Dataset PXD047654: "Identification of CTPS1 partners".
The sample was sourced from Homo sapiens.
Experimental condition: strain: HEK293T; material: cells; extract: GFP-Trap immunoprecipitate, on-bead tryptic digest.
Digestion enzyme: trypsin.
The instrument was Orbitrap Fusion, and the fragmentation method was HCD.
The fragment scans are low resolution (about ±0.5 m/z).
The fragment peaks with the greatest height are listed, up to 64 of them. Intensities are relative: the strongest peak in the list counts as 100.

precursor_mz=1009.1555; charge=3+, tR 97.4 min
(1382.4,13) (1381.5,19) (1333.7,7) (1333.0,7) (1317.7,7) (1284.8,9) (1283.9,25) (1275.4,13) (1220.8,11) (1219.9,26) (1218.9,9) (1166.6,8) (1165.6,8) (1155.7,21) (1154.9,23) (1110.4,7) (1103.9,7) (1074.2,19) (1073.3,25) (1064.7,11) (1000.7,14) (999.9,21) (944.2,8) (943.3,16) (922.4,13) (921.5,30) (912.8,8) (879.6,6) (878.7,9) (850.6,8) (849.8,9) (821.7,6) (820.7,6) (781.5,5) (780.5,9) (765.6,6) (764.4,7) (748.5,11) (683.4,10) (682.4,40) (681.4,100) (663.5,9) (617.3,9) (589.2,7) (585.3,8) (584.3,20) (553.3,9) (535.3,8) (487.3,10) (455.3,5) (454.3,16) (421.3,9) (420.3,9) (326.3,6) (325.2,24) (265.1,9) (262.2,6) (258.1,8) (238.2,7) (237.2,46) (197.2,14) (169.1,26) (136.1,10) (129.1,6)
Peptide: TYPVQEYFLEDCIQMTHFVPPPKDK 99%
Formula: C140H205N31O40S2 | Calculated mass: 3024.4402 Da | Matched intensity: 52% | Bond coverage: 15 of 24 | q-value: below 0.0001 | Taxon: Homo sapiens | Measured neutral mass: 3024.445 Da | Order not fixed by the main ion series: T1-Y2, V4-Q5, D11-M15, H17-F18, P22-K23, D24-K25
Ion assignments: 129.1 y1-H2O+ | 136.1 Imm-Y | 237.2 a2+ | 262.2 y2+ | 265.1 b2+ | 487.3 y4+ | 584.3 y5+ | 585.3 y5+ 13C | 589.2 b5+ | 663.5 y6-H2O+ | 681.4 y6+ | 682.4 y6+ 13C | 780.5 y7+ | 781.5 y7+ 13C | 878.7 y15++ | 921.5 y23+++ | 943.3 y16++ | 999.9 y17++ | 1064.7 y9+ | 1073.3 y18++ | 1154.9 y19++ | 1165.6 y10+ | 1166.6 y10+ 13C | 1333.0 y22++ | 1381.5 y23++